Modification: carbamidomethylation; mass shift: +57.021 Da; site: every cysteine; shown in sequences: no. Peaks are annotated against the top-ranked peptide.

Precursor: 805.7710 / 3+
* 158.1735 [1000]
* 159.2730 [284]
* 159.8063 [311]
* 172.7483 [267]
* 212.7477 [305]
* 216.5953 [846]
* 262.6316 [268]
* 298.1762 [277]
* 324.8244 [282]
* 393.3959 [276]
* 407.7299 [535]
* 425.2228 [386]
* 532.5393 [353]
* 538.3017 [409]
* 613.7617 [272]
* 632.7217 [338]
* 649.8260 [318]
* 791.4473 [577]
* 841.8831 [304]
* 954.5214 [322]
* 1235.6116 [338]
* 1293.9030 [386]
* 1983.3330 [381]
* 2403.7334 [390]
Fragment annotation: y7 at 791.4473, y4 at 538.3017, y3 at 425.2228, y11 at 1235.6116, b8 at 954.5214
Top hit: IIQQETLQLINSNEPGVIMFK (confidence 90%)
PTMs: none; Precursor mass error: +1.3 ppm; Intensity explained: 22%; Bond coverage: 5 of 20; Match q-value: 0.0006; Species: Homo sapiens; Precursor neutral mass: 2414.291 Da; Order not fixed by the main ion series: I1-Q8, N11-E14, P15-V17, M19-K21

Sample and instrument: Source organism: Homo sapiens. Recorded for this sample: strain: HEK293; material: nuclear extract; extract: biotinylated RNA oligonucleotide pull-down. Enzyme used for proteolysis: trypsin. The mass spectrometer used for acquisition was Q Exactive. Fragments with a clear isotope pattern were recalculated as singly charged ions.